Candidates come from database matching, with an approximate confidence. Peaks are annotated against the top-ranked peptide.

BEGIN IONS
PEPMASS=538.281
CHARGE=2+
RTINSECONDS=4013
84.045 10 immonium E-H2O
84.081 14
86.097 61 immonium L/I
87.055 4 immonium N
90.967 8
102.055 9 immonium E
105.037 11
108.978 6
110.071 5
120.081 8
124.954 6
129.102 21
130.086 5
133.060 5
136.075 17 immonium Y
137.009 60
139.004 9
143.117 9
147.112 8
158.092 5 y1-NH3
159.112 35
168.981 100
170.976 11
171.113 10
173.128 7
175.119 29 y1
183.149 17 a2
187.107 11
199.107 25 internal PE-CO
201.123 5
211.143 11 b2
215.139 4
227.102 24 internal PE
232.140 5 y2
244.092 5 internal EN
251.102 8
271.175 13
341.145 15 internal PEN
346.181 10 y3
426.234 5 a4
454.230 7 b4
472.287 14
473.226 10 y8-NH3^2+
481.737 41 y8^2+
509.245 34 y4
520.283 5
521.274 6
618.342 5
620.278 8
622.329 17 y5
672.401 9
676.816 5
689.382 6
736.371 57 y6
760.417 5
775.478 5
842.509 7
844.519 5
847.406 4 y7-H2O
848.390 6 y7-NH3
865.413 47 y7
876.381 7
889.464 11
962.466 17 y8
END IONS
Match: LPENLYNGR
ID confidence: 99%
PTMs: none; Intensity explained: 51%; Cleavages seen: 8 of 8; Order not fixed by the main ion series: none

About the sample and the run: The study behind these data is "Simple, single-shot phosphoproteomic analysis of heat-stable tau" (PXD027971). Species listed for the study: Macaca mulatta and Rattus norvegicus. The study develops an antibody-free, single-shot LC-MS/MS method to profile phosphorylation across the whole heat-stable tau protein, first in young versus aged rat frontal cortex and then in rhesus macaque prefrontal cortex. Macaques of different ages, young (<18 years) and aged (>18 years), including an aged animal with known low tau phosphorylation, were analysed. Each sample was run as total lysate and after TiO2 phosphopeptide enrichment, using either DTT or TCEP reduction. Experimental condition: material: dorsolateral prefrontal cortex; time: 25.3 years of age; age group: aged; extract: heat-stable fraction, total lysate (unenriched). Enzyme used for proteolysis: trypsin. Run on Q Exactive.